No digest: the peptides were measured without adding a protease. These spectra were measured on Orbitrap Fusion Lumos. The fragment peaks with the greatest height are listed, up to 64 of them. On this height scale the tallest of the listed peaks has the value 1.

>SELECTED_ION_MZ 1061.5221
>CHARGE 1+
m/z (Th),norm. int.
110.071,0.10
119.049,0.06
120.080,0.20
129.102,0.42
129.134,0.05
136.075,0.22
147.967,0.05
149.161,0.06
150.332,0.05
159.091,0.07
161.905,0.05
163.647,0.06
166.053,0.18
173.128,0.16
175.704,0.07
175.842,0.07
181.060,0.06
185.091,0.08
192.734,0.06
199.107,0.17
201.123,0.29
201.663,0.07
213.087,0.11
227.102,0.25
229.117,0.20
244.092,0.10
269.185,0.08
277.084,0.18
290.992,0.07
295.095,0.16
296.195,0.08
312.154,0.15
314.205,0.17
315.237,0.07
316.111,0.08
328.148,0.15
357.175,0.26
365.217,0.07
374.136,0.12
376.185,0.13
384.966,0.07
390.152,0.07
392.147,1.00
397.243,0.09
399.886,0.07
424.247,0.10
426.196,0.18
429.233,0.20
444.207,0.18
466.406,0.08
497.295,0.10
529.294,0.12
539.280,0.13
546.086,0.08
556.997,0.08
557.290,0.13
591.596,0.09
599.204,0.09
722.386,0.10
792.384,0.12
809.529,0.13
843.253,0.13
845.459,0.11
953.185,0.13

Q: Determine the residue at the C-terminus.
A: Methionine (M)

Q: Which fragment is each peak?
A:
166.053	y1
295.095	y2
392.147	y3
201.123	b2
314.205	b3
429.233	b4
557.290	b5
277.084	y2-H2O
328.148	y3-CH4SO
374.136	y3-H2O
539.280	b5-H2O
173.128	a2
529.294	a5
357.175	LDQ internal

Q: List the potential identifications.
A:
1. SLLDQIPEM[+15.9949] (prob. 99%)

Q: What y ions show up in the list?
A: y1, y2 and y3.